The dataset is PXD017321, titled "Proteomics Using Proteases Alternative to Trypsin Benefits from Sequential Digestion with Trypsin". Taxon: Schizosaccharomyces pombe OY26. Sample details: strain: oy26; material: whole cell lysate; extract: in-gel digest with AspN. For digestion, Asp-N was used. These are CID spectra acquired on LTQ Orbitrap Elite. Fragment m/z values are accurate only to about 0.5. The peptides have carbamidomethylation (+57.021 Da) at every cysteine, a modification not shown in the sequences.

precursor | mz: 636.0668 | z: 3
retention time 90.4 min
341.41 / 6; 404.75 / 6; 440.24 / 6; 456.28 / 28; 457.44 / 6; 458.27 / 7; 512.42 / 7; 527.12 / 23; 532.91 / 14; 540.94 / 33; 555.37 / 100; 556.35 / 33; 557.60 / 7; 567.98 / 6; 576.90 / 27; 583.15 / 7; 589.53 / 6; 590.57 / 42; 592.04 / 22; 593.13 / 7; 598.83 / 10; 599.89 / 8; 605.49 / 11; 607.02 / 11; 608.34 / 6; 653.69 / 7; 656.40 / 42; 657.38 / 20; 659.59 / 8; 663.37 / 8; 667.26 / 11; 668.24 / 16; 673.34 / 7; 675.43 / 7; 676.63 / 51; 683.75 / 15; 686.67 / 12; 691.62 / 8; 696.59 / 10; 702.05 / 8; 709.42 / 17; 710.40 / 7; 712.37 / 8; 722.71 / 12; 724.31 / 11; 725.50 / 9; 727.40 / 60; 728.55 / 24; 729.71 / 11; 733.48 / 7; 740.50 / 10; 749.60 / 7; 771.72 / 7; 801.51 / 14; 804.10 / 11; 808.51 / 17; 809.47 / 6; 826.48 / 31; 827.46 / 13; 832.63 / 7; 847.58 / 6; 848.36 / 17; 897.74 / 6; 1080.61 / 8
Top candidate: DKLVKGVNLLVATPGRLL
Assignment confidence: 90%
Modifications: none | Explained intensity: 57% | Source protein: ATP-dependent RNA helicase has1 (has1, Q09916) | Residues: 206-223
Matched peaks:
341.41 / 6 ?; 404.75 / 6 ?; 440.24 / 6 y4-H2O; 456.28 / 28 b4; 457.44 / 6 b4 isotope; 458.27 / 7 y4; 512.42 / 7 ?; 527.12 / 23 y10++; 532.91 / 14 ?; 540.94 / 33 b10++; 555.37 / 100 y5; 556.35 / 33 y5 isotope; 557.60 / 7 ?; 567.98 / 6 ?; 576.90 / 27 ?; 583.15 / 7 ?; 589.53 / 6 ?; 590.57 / 42 b11++; 592.04 / 22 ?; 593.13 / 7 ?; 598.83 / 10 ?; 599.89 / 8 ?; 605.49 / 11 ?; 607.02 / 11 ?; 608.34 / 6 ?; 653.69 / 7 ?; 656.40 / 42 y6; 657.38 / 20 y6 isotope; 659.59 / 8 ?; 663.37 / 8 ?; 667.26 / 11 ?; 668.24 / 16 ?; 673.34 / 7 ?; 675.43 / 7 ?; 676.63 / 51 b13++; 683.75 / 15 ?; 686.67 / 12 ?; 691.62 / 8 ?; 696.59 / 10 ?; 702.05 / 8 ?; 709.42 / 17 y7-H2O; 710.40 / 7 ?; 712.37 / 8 ?; 722.71 / 12 ?; 724.31 / 11 ?; 725.50 / 9 ?; 727.40 / 60 y7; 728.55 / 24 y7 isotope; 729.71 / 11 ?; 733.48 / 7 ?; 740.50 / 10 b7; 749.60 / 7 ?; 771.72 / 7 ?; 801.51 / 14 ?; 804.10 / 11 ?; 808.51 / 17 y8-H2O; 809.47 / 6 ?; 826.48 / 31 y8; 827.46 / 13 y8 isotope; 832.63 / 7 ?; 847.58 / 6 ?; 848.36 / 17 ?; 897.74 / 6 ?; 1080.61 / 8 b10